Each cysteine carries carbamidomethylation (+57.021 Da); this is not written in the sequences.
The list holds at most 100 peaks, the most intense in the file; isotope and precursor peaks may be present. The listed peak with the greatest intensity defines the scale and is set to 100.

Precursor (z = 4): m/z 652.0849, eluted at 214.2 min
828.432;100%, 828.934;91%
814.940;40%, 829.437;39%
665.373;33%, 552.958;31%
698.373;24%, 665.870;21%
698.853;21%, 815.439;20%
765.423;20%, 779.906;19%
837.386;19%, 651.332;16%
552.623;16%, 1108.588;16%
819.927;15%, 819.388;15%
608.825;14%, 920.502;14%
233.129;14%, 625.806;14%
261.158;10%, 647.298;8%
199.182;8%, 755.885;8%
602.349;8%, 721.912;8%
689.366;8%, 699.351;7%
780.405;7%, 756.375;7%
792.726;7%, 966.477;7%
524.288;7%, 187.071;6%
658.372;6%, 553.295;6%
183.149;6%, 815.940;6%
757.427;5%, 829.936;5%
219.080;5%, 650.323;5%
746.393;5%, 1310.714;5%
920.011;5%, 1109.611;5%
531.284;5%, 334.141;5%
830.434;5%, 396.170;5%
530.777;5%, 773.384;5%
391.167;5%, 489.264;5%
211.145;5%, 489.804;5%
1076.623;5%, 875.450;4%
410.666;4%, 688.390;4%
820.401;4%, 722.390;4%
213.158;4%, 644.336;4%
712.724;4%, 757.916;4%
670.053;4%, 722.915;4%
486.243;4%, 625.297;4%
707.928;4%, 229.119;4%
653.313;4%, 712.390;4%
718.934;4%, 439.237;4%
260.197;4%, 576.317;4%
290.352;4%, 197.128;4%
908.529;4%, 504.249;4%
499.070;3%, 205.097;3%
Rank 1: M[Oxidation]AATLFGEIPYSTVHEALHNFLK (confident, 99%)
Modified residues: oxidation on M1; Elemental formula: C120H181N29O34S; Calculated mass: 2604.3046 Da; Intensity explained: 46%; Backbone bonds with an ion: 12 of 22; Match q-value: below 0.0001; Protein match: Regulator of microtubule dynamics protein 2 (Rmdn2, Q8BSE0); Location: 326-348; Taxon: Mus musculus; Residues whose order the peaks leave open: M1-A2, A3-T4, F6-E8, S12-V14, H15-L18, N20-F21
Labelled peaks:
  828.432 y14++
  828.934 y14++ iso1
  829.437 y14++ iso2
  552.958 y14+++ iso1
  698.373 y12++
  779.906 y13++
  837.386 b8+
  552.623 y14+++
  1108.588 y9+
  261.158 y4++
  689.366 y12-H2O++
  780.405 y13++ iso1
  658.372 y5+
  553.295 y14+++ iso2
  829.936 y14++ iso3
  219.080 b2+
  334.141 int. FGE
  773.384 b8-CH4SO+
  391.167 b4+
  820.401 b22+++
  486.243 b5-H2O+
  260.197 y2+
  504.249 b5+

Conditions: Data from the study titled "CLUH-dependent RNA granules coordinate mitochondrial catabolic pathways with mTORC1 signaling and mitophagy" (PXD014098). Sample species: Mus musculus. Experimental condition: material: primary hepatocytes; genotype: liver-specific Cluh knockout. Proteolysis: trypsin. These are HCD spectra acquired on Q Exactive.